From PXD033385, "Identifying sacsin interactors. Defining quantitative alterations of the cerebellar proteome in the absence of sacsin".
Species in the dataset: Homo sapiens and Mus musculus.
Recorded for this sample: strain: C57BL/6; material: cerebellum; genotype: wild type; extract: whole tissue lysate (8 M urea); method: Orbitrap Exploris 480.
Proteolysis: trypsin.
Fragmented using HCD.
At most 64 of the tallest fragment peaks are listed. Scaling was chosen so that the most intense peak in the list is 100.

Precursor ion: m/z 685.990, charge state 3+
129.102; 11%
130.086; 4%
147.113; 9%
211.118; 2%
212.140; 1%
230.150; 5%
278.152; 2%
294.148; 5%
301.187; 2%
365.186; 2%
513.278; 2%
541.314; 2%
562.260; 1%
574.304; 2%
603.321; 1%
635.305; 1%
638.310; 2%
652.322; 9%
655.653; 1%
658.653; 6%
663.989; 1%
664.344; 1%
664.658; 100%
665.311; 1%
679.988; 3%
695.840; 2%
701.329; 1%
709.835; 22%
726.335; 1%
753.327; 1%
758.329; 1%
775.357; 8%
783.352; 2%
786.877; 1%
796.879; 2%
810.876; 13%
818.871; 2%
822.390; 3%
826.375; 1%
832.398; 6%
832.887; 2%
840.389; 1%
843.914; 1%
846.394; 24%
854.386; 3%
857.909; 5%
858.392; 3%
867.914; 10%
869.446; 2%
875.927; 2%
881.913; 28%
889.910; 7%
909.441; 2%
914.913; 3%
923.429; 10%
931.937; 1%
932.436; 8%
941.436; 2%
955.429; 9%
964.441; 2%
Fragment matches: 664.658 is precursor-CH4SO^3, 881.913 is b16^2, 846.394 is b15^2, 709.835 is b12^2, 810.876 is b14^2, 129.102 is y1-H2O, 955.429 is b17^2, 147.113 is y1, 652.322 is b11^2, 775.357 is b13^2, 294.148 is y2, 230.150 is y2-CH4SO, 130.086 is y1-NH3, 679.988 is precursor-H2O^3, 914.913 is y16^2, 541.314 is b5, 365.186 is y3, 574.304 is y6-CH4SO, 211.118 is b2-NH3, 513.278 is b9^2, 869.446 is b8, 301.187 is y3-CH4SO, 726.335 is y13-CH4SO^2, 701.329 is b12-NH3^2, 753.327 is y7, 758.329 is y13^2
Best match: ARLAEQAERYDDMAAAM(+15.99)K, more likely than not or ARLAEQAERYDDMASAMK, less likely
Observed mass: 2054.948 Da